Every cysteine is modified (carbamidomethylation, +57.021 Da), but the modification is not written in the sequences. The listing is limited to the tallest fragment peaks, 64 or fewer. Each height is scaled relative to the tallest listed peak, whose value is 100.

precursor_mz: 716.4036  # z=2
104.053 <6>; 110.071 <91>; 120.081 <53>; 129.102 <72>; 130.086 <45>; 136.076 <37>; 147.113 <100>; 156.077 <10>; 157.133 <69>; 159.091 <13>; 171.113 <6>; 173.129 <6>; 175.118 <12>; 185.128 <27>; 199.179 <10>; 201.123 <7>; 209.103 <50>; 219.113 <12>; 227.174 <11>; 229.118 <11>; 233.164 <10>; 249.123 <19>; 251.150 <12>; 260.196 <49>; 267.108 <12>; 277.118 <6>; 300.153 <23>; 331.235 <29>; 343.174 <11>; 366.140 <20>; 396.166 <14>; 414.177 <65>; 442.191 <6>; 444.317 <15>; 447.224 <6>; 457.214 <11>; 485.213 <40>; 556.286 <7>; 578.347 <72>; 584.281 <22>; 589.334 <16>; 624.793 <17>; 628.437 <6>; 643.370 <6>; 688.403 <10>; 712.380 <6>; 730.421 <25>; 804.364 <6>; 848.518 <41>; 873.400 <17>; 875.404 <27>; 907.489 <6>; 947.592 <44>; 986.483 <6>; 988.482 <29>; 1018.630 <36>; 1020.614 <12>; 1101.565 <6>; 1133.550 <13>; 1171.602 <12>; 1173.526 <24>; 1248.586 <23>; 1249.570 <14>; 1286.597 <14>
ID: FEHAVGYALLALK
Confidence: very strong
Modifications: none; Error: +0.3 ppm; Explained intensity: 74%; Cleavages seen: 10 of 12; Source protein: Nucleolar protein 56 (NOP56, O00567); Observed mass: 1430.793 Da; Order taken from the database: F1-E2, G6-Y7
Ions assigned: {"immonium H": 110.071, "immonium F": 120.081, "y1-H2O": 129.102, "y1-NH3": 130.086, "immonium Y": 136.076, "y1": 147.113, "internal AL-CO": 157.133, "internal AV": 171.113, "internal AL": 185.128, "internal LL-CO": 199.179, "internal HA": 209.103, "internal LL": 227.174, "a2": 249.123, "y2": 260.196, "internal EH": 267.108, "b2": 277.118, "y3": 331.235, "b3-H2O": 396.166, "b3": 414.177, "y4": 444.317, "b4": 485.213, "a5": 556.286, "y11++": 578.347, "b5": 584.281, "y6": 628.437, "b7": 804.364, "y8": 848.518, "b8": 875.404, "y9": 947.592, "b9": 988.482, "y10": 1018.630, "b10": 1101.565}

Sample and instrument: Species sampled: Homo sapiens. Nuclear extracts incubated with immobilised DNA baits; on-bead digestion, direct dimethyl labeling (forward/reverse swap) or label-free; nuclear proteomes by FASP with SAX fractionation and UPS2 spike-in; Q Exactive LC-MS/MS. Sample details: material: peripheral blood mononuclear cell nuclear extract; treatment: none (nuclear proteome); extract: nuclear extract, FASP digest; method: label-free, SAX fractionation; fraction: SAX pH 6. Acquired with HCD fragmentation.